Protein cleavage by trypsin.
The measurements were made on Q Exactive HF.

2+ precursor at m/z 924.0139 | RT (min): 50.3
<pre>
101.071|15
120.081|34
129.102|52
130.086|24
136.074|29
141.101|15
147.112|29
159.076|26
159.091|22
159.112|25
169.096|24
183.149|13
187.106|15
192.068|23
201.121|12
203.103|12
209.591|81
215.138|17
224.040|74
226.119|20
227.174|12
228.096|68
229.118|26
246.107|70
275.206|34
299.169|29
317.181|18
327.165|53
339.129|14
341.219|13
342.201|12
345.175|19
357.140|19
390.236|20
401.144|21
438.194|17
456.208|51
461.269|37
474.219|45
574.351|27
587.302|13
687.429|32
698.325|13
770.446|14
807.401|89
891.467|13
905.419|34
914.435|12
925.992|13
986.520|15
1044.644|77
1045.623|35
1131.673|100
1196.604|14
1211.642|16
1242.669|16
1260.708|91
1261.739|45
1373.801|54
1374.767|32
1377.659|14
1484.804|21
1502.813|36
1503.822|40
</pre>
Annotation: y1 +K = 147.11, y2 +K = 275.21, y3 +D = 390.24, y4 +A = 461.27, y5 +L = 574.35, y6 +L = 687.43, y9 +PFI = 1044.64, y10 +S = 1131.67, y11 +E = 1260.71, y12 +L = 1373.80, b2 +TG = 159.08, b3 +S = 246.11, b4 +V = 345.18, b5 +E = 474.22, b6 +L = 587.30, y1-18 = 129.10, y1-17 = 130.09, b3-18 = 228.10, b4-18 = 327.17, b5-18 = 456.21, b7-18 = 698.33, a4 = 317.18, internal SV-28 = 159.11, internal SV-18 = 169.10, internal SV = 187.11, internal VE-28 = 201.12, internal IL = 227.17, internal VE = 229.12, internal VEL = 342.20, immonium F = 120.08
Ranked matches:
- TGSVELESPFILLADKK, 99%
Modified residues: none; Precursor mass error: +2.4 ppm; Bond coverage: 13 of 16; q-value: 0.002; Measured neutral mass: 1846.013 Da; Peptide ends: one end was not made by the enzyme